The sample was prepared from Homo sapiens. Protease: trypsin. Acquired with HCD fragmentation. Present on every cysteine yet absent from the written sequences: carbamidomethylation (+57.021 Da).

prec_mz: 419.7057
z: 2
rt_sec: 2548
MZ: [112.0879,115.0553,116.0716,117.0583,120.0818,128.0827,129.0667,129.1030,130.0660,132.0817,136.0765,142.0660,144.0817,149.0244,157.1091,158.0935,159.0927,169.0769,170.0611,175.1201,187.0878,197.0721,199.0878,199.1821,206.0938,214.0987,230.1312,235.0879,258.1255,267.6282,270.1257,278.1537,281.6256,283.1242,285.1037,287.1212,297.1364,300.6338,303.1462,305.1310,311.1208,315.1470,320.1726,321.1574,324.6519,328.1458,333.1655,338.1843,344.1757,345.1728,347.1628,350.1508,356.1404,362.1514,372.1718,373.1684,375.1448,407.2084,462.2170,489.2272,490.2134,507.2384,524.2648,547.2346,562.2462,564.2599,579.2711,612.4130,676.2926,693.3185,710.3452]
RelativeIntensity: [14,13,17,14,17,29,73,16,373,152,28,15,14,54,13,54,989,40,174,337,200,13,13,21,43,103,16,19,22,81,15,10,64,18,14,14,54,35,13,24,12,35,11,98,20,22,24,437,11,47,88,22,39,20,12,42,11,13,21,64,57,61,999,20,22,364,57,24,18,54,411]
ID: GAWWYR, 0.85 / something else, 0.15
Molecular formula: C42H51N11O8 | Explained intensity: 61% | Observed mass: 837.397 Da | Stretches of unproven order: G1-A2
Peak annotations: 112.0879 -> Imm-R-NH3, 129.0667 -> b2, 136.0765 -> Imm-Y, 157.1091 -> y1-H2O, 158.0935 -> y1-NH3, 159.0927 -> Imm-W, 175.1201 -> y1, 230.1312 -> int AW-CO, 258.1255 -> int AW, 297.1364 -> b3-H2O, 315.1470 -> b3, 320.1726 -> y2-H2O, 321.1574 -> y2-NH3, 338.1843 -> y2, 345.1728 -> int WW-CO, 347.1628 -> y4-NH3^2+, 350.1508 -> int WY, 373.1684 -> int WW, 507.2384 -> y3-NH3, 524.2648 -> y3, 693.3185 -> y4-NH3, 710.3452 -> y4